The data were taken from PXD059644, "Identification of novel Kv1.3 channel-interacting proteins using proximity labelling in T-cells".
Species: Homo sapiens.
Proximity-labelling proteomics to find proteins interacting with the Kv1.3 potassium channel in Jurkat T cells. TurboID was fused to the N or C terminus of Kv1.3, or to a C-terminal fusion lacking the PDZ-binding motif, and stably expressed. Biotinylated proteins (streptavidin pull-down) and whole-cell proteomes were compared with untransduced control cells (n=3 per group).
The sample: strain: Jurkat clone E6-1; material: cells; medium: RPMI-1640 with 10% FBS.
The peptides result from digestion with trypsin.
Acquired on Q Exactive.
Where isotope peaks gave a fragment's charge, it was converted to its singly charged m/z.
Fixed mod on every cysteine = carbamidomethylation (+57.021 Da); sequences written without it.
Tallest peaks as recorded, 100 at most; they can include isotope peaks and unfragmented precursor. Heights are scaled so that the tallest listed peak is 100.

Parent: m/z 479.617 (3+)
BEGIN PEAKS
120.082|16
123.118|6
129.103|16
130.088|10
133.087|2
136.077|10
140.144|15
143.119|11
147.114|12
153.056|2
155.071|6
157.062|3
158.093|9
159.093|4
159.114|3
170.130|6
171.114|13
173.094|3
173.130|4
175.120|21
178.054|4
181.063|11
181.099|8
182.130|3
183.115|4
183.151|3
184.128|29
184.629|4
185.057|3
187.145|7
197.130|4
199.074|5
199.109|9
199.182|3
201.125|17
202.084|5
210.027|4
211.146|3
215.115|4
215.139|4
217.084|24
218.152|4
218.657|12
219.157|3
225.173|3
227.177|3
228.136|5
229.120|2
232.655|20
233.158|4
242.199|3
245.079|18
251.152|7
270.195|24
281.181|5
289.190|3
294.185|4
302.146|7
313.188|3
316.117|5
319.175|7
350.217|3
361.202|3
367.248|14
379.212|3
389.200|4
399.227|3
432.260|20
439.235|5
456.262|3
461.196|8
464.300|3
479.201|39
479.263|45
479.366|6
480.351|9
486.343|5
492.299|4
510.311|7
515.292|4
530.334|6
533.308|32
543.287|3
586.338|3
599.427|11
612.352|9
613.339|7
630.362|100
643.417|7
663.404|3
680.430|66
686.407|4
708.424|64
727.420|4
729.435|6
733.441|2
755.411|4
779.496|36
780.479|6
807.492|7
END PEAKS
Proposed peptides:
#1 RLPPPFVPTLSGR (0.99)
Mods: none
Formula: C67H109N19O16
Theoretical neutral mass: 1435.8300 Da
Bond coverage: 10 of 12
Precursor neutral mass: 1435.829 Da
Residues the ladder does not order: R1-L2, S11-G12
Explained peaks: y1 175.120, y3 319.175, y4 432.260, y5 533.308, y6 630.362, y7 729.435, b2 270.195, b3 367.248, b3 2+ 184.128, b4 464.300, b4 2+ 232.655, b5 2+ 281.181, b6 708.424, b7 807.492, y1-NH3 158.093, y2-NH3 215.115, y3-NH3 302.146, y5-H2O 515.292, y6-H2O 612.352, y6-NH3 613.339, b3-NH3 350.217, a2 242.199, a6 680.430, a7 779.496, int(PT-CO) 171.114, int(LS-CO) 173.130, int(PT-H2O) 181.099, int(LS-H2O) 183.115, int(LP-CO) 183.151, int(TL-CO) 187.145, int(VP) 197.130, int(PT) 199.109, int(LS) 201.125, int(LP) 211.146, int(TL) 215.139, int(PTLS) 399.227, int(PPPF) 439.235, imm. F 120.082, b3 2+ isotope 184.629, b4 2+ isotope 233.158